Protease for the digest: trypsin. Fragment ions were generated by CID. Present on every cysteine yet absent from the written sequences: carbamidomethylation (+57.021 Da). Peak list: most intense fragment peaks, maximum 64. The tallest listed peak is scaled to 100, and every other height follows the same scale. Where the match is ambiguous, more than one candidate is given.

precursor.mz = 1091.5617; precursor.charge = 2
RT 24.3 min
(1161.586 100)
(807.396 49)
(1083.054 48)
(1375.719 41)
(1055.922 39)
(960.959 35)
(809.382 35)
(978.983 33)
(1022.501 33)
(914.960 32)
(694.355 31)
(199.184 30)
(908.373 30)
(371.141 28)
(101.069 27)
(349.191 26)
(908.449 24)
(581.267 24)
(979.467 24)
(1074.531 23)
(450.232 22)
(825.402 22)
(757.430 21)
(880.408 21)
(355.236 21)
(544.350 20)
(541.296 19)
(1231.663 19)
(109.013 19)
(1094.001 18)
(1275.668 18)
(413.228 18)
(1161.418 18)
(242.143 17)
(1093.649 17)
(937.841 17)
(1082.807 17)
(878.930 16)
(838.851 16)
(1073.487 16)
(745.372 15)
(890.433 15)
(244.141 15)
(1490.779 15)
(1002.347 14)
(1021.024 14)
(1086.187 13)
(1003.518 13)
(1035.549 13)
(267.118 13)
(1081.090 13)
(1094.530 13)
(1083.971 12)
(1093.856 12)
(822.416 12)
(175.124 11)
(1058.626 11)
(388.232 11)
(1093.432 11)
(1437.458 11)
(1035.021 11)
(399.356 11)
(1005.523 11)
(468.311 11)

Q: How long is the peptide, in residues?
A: It contains 20 residues.

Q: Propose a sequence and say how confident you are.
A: LLQADEHTLPIAADLMTSSR
ID confidence: 0.99
Other possibilities: none

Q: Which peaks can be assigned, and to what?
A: y4+ 450.232 | y5+ +M 581.267 | y6+ +L 694.355 | y7+ +D 809.382 | y8+ +A 880.408 | y11+ +PIA 1161.586 | y13+ +TL 1375.719 | y16++ +DEH 878.930 | y19++ +LQA 1035.021 | b3+ +LLQ 355.236 | b5+ +AD 541.296 | b7+ +EH 807.396 | b8+ +T 908.449 | b11+ +LPI 1231.663 | y2-H2O+ 244.141 | b8-H2O+ 890.433 | b9-H2O+ 1003.518 | a2+ 199.184 | parent-NH3++ 1083.054

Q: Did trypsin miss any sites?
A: None were missed.

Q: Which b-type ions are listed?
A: b3, b5, b7, b8 and b11.

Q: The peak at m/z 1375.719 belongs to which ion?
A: That's y13+ at m/z 1375.719, in other words the last 13 residues (TLPIAADLMTSSR), charge 1+.